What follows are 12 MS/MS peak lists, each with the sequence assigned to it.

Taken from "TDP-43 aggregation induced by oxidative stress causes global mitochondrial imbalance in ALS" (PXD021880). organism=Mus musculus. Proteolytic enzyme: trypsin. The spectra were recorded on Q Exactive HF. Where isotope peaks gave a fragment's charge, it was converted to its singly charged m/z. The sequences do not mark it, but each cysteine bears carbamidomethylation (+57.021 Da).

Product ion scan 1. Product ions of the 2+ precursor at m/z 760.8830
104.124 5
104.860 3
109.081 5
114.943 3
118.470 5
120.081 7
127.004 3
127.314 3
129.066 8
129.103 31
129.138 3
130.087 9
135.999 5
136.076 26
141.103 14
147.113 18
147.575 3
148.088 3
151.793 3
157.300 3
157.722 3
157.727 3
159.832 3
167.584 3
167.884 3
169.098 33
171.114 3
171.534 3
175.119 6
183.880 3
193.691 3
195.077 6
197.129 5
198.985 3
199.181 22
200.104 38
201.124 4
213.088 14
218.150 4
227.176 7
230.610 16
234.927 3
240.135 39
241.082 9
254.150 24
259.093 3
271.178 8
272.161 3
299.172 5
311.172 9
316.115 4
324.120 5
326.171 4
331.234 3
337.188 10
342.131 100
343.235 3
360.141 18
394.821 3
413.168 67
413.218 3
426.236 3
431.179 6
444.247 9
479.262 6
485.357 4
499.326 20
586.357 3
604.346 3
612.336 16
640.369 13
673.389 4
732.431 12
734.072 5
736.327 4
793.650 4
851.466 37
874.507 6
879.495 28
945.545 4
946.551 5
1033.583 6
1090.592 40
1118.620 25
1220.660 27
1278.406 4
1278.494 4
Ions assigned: 147.113 y1 +K, 444.247 y4 +PAE, 612.336 y6 +PA, 851.466 y9 +PAA, 426.236 y9 2+, 1090.592 y12 +PAA, 259.093 b2 +[Acetyl]-SE, 360.141 b3 +T, 431.179 b4 +A, 129.103 y1-H2O, 130.087 y1-NH3, 241.082 b2-H2O, 342.131 b3-H2O, 413.168 b4-H2O, 240.135 int APA, 311.172 int APAA, 337.188 int PAAP, 479.262 int PAAPAA
Match: [Acetyl]-SETAPAAPAAPAPAEK, fairly high, 90%

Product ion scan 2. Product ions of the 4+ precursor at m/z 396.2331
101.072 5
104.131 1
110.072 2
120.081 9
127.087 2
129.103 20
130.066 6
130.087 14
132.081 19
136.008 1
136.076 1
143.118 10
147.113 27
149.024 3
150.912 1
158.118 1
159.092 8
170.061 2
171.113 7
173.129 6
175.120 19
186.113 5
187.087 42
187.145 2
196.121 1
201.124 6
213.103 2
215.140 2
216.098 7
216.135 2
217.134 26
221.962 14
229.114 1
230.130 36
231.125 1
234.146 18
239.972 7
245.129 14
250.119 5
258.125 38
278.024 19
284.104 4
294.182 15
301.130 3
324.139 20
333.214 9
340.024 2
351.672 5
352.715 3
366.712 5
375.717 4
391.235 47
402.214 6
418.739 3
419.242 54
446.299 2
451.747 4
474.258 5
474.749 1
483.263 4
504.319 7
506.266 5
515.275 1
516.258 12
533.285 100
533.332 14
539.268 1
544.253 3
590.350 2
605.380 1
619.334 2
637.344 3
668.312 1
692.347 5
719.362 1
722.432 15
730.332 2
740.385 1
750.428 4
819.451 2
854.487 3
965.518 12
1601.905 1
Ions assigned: 147.113 y1 +K, 294.182 y2 +F, 391.235 y3 +P, 196.121 y3 2+, 504.319 y4 +I, 637.344 b6, 750.428 b7 +I, 375.717 b7 2+, 965.518 b9 +SQ, 483.263 b9 2+, 129.103 y1-H2O, 130.087 y1-NH3, 619.334 b6-H2O, 366.712 b7-H2O 2+, 819.451 b8-H2O, 474.258 b9-H2O 2+, 474.749 b9-NH3 2+, 722.432 a7, 101.072 imm Q, 110.072 imm H, 120.081 imm F
Match: KHGVNTISQIIPFK, high, 99%

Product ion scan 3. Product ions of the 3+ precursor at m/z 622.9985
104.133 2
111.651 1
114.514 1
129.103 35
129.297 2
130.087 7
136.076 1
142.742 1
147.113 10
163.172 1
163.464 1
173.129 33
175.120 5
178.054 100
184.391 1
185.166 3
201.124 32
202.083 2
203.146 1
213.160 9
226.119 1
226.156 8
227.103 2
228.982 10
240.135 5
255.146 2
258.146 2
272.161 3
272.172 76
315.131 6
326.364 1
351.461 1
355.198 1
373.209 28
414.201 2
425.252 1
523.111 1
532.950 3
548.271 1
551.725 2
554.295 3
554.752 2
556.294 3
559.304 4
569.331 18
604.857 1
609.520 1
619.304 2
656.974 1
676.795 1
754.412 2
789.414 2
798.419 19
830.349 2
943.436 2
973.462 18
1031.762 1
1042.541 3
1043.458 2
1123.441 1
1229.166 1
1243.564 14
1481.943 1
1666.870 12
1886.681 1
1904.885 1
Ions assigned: 147.113 y1 +K, 373.209 y3 +PE, 569.331 y5 +PV, 1042.541 y9, 798.419 y14 2+, 1666.870 y15 +A, 556.294 y15 3+, 201.124 b2 +SL, 272.161 b3 +A, 754.412 b7, 129.103 y1-H2O, 130.087 y1-NH3, 258.146 y2-H2O, 355.198 y3-H2O, 789.414 y14-H2O 2+, 173.129 a2, 425.252 int APKQ, 554.295 int PKQEA
Match: SLAPKQEATDEKPVPEK, fairly high, 90%

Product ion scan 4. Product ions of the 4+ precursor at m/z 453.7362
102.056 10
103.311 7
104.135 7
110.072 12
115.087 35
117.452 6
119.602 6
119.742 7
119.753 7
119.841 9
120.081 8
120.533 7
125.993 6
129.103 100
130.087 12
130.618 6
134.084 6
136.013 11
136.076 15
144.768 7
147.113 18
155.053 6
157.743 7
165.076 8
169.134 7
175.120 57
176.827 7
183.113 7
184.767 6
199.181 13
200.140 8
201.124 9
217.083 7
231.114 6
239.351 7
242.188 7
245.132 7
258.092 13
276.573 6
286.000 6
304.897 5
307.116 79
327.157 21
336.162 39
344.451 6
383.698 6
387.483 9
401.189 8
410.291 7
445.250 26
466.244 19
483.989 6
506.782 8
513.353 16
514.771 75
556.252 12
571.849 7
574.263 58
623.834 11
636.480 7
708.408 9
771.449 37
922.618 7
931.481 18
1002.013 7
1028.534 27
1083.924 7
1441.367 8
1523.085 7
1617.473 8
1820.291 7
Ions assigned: 175.120 y1 +R, 513.353 y4 +PLK, 771.449 y7 +GSN, 931.481 y8 +C, 466.244 y8 2+, 1028.534 y9 +P, 514.771 y9 2+, 574.263 b5, 336.162 b6 2+ +P, 200.140 y3-NH3 2+, 556.252 b5-H2O, 327.157 b6-H2O 2+, 383.698 b7-H2O 2+, 110.072 imm H, 136.076 imm Y
Match: TAHYTPLPCGSNPLKR, fairly high, 90%

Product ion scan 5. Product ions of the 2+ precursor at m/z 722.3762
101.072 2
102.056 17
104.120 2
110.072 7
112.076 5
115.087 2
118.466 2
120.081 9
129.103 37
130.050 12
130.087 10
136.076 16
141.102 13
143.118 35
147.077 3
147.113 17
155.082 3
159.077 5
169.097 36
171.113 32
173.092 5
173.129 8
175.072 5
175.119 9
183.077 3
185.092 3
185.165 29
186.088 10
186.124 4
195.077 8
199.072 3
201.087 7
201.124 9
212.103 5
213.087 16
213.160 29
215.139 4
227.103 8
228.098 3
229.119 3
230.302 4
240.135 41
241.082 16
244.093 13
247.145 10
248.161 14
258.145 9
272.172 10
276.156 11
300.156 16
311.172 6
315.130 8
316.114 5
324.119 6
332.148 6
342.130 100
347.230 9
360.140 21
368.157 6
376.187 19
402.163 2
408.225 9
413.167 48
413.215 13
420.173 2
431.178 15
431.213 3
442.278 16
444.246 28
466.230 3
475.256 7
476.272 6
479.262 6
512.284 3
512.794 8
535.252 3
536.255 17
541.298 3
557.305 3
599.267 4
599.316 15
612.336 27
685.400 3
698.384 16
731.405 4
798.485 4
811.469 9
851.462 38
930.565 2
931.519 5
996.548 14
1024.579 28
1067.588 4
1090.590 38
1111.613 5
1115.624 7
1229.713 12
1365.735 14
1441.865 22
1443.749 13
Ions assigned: 175.119 y1 +R, 272.172 y2 +P, 442.278 y4 +GL, 557.305 y5 +D, 685.400 y6 +K, 798.485 y7 +L, 1024.579 y9 +PE, 512.794 y9 2+, 1111.613 y10 +S, 175.072 b2 +SS, 420.173 b5 +SAS, 244.093 b3-H2O, 315.130 b4-H2O, 402.163 b5-H2O, 147.077 a2, 1443.749 prec, 102.056 imm E
Match: SSSASPELKDGLPR, fairly high, 90%

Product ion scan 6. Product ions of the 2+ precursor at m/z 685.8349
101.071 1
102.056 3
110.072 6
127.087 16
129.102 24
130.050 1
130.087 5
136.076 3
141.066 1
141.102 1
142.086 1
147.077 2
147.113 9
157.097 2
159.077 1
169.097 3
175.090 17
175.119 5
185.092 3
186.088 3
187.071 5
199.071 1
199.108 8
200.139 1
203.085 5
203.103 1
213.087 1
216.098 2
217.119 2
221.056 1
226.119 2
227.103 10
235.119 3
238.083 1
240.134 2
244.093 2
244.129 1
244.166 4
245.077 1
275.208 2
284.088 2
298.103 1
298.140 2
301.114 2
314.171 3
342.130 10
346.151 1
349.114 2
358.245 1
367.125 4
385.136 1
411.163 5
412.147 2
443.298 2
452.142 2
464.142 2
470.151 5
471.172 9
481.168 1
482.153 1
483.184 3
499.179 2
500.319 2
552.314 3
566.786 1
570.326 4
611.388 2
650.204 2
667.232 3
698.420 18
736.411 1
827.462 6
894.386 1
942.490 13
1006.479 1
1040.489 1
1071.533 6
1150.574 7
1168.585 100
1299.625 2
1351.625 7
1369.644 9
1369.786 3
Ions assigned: 147.113 y1 +K, 275.208 y2 +K, 443.298 y4 +PA, 500.319 y5 +G, 698.420 y7 +PT, 827.462 y8 +E, 942.490 y9 +D, 1071.533 y10 +E, 1168.585 y11 +P, 1299.625 y12 +M, 203.085 b2 +AM, 129.102 y1-H2O, 130.087 y1-NH3, 1150.574 y11-H2O, 175.090 a2, 141.066 int TG-H2O, 141.102 int PA-CO, 159.077 int TG, 169.097 int PA, 199.108 int PT, 200.139 int AK, 226.119 int GPA, 227.103 int PE, 245.077 int ED, 342.130 int PED, 471.172 int PEDE, 552.314 int PTGPAK, 102.056 imm E
Match: AMPEDEPTGPAKK, high, 99%

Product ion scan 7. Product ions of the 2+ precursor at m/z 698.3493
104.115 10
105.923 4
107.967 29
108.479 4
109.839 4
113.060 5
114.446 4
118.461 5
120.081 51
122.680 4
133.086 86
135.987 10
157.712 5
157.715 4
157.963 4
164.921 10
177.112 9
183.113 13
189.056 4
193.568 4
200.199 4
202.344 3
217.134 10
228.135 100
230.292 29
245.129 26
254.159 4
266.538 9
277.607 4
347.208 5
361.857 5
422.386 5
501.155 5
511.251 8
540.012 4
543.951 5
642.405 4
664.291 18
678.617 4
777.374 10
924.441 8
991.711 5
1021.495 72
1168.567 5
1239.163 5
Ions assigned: 664.291 y6, 777.374 y7 +L, 924.441 y8 +F, 1021.495 y9 +P, 511.251 y9 2+, 1168.567 y10 +F, 228.135 b3 +GAV, 217.134 int FP-CO, 245.129 int FP, 120.081 imm F
Match: GAVFPFLESESGR, fairly high, 90%

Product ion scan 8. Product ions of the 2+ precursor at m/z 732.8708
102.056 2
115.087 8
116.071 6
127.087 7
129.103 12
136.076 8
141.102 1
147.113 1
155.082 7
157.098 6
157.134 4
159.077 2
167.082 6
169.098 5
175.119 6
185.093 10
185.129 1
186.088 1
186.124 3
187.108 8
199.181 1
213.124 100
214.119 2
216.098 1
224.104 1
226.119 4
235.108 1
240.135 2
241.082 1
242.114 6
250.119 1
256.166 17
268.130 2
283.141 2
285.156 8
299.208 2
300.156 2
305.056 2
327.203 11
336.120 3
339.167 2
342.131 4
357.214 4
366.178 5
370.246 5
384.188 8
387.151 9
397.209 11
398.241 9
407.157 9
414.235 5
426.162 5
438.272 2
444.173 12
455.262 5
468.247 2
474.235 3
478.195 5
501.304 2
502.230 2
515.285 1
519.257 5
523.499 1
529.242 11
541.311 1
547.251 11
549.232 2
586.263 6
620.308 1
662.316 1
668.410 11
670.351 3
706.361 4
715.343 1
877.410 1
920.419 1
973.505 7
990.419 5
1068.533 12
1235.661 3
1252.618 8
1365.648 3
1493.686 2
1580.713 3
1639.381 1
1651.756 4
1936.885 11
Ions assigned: 116.071 y1 +P, 213.124 y2 +P, 300.156 y3 +S, 397.209 y4 +P, 468.247 y5 +A, 186.088 b2 +GQ, 285.156 b3 +V, 541.311 b5 +KQ, 670.351 b6 +E, 1068.533 b10, 1252.618 b12 +PS, 268.130 b3-NH3, 102.056 imm E
Match: GQVKQEPETAPSPP, high, 99%

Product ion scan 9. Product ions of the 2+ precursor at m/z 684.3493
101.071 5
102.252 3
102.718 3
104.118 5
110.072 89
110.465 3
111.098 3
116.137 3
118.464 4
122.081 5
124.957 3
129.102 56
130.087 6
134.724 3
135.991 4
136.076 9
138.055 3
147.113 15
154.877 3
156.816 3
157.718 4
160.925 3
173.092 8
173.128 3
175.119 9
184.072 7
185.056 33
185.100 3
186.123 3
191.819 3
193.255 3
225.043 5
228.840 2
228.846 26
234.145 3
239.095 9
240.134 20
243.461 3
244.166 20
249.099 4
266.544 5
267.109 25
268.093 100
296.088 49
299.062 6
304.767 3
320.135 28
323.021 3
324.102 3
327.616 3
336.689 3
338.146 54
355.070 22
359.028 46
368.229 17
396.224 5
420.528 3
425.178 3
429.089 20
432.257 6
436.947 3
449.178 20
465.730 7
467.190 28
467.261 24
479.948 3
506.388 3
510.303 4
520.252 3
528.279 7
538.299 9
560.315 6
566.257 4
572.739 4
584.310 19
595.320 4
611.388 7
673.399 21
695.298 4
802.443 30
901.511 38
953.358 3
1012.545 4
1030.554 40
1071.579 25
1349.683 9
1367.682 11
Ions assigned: 147.113 y1 +K, 432.257 y3 +RE, 560.315 y4 +Q, 673.399 y5 +L, 802.443 y6 +E, 901.511 y7 +V, 1030.554 y8 +E, 584.310 y9 2+ +H, 338.146 b3 +EAH, 467.190 b4 +E, 566.257 b5 +V, 695.298 b6 +E, 129.102 y1-H2O, 130.087 y1-NH3, 1012.545 y8-H2O, 320.135 b3-H2O, 449.178 b4-H2O, 173.092 a2, 101.071 imm Q, 110.072 imm H
Match: EAHEVELQREK, high, 99%

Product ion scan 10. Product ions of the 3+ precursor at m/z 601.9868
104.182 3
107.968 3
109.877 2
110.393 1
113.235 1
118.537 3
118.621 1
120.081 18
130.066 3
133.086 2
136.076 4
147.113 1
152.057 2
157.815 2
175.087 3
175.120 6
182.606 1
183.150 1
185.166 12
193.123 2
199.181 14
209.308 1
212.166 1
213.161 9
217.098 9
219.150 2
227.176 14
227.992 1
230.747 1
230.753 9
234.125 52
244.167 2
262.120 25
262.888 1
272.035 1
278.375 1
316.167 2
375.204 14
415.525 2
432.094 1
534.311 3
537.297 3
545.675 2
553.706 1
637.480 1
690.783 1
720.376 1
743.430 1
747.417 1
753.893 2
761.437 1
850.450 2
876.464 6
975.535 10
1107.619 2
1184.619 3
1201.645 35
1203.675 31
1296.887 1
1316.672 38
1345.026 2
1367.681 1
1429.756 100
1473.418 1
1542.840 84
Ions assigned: 175.120 y1 +R, 537.297 y10 2+, 1201.645 y11 +Q, 1316.672 y12 +D, 1429.756 y13 +L, 1542.840 y14 +I, 262.120 b2 +NF, 375.204 b3 +I, 1184.619 y11-NH3, 234.125 a2, 199.181 int IL-CO, 227.176 int IL, 120.081 imm F
Match: NFILDQTNVSAAAQRR, fairly high, 90%

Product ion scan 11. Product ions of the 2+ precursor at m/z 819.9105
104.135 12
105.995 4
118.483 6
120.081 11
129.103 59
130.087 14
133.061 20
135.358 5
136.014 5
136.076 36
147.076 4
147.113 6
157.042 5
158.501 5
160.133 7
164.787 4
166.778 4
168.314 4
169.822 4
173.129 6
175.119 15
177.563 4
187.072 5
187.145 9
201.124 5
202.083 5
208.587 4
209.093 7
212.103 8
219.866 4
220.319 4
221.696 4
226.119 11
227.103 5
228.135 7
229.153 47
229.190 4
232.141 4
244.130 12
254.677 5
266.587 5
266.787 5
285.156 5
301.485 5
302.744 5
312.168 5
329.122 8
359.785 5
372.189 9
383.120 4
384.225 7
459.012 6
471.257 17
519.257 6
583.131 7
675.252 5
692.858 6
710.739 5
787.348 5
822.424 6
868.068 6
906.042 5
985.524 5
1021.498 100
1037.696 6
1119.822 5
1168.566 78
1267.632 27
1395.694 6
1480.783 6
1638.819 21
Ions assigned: 175.119 y1 +R, 232.141 y2 +G, 1021.498 y9, 1168.566 y10 +F, 1267.632 y11 +V, 1395.694 y13 +GA, 244.130 b2 +DK, 372.189 b4 +GA, 471.257 b5 +V, 226.119 b2-H2O, 227.103 b2-NH3, 1638.819 prec, 228.135 int GAV, 120.081 imm F
Match: DKGAVFPFLESESGR, fairly high, 90%

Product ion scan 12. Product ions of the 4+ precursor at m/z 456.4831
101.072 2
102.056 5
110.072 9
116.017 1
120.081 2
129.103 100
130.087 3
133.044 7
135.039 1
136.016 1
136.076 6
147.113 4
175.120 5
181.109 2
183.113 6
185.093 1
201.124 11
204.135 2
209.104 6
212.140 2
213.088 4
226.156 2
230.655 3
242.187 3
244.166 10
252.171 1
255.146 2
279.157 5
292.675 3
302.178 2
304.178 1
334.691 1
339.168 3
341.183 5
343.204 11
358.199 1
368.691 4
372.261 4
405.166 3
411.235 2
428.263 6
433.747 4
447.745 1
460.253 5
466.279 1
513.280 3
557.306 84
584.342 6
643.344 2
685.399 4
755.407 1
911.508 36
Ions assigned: 147.113 y1 +K, 244.166 y2 +P, 372.261 y3 +K, 584.342 y5 +PD, 292.675 y5 2+, 209.104 b2 +HA, 368.691 b7 2+, 129.103 y1-H2O, 130.087 y1-NH3, 226.156 y2-H2O, 304.178 b3-H2O, 181.109 a2, 102.056 imm E, 110.072 imm H, 133.044 imm C(cam)
Match: HALKNGDICETPDKPK, fairly high, 90%